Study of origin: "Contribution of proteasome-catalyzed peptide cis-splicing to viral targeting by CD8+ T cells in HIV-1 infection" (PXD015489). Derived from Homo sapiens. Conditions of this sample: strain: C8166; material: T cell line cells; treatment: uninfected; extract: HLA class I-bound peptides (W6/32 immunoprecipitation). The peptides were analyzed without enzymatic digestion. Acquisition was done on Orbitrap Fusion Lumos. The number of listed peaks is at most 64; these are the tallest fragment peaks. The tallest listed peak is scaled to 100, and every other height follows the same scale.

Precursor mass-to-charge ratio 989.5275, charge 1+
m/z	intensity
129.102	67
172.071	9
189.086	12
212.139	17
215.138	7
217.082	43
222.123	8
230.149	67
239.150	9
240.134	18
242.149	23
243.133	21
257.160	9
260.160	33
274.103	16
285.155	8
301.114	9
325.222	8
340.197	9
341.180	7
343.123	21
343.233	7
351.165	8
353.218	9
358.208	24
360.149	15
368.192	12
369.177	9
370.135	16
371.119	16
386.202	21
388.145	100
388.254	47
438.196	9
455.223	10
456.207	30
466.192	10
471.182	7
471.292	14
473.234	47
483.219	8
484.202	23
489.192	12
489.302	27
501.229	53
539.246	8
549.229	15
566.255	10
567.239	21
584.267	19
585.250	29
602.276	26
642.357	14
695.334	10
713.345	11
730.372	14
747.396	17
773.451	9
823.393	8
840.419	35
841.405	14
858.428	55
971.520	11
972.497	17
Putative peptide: SEGNITKQL
Probability correct: 99%
Mods: none
Cleavages seen: 7 of 8
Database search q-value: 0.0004
Protein: Rho family-interacting cell polarization regulator 2 (RIPOR2, Q9Y4F9)
Taxon: Homo sapiens
Observed mass: 988.520 Da
Residues the ladder does not order: S1-E2
Explained peaks: 388.145 = b4+, 230.149 = internal TK, 858.428 = b8+, 501.229 = b5+, 473.234 = a5+, 388.254 = y3+, 217.082 = b2+, 840.419 = b8-H2O+, 260.160 = y2+, 585.250 = b6-NH3+, 489.302 = y4+, 602.276 = b6+, 358.208 = internal TKQ, 242.149 = y2-H2O+, 484.202 = b5-NH3+, 386.202 = internal GNIT, 584.267 = b6-H2O+, 212.139 = internal TK-H2O, 972.497 = precursor-NH3+, 274.103 = b3+, 370.135 = b4-H2O+, 371.119 = b4-NH3+, 360.149 = a4+, 841.405 = b8-NH3+, 730.372 = b7+, 471.292 = y4-H2O+, 189.086 = a2+, 713.345 = b7-NH3+, 971.520 = precursor-H2O+, 340.197 = internal TKQ-H2O, 773.451 = y7+, 301.114 = internal EGN, 257.160 = internal KQ, 172.071 = internal GN, 483.219 = b5-H2O+, 285.155 = internal GNI, 325.222 = internal ITK-H2O, 343.233 = internal ITK, 215.138 = internal IT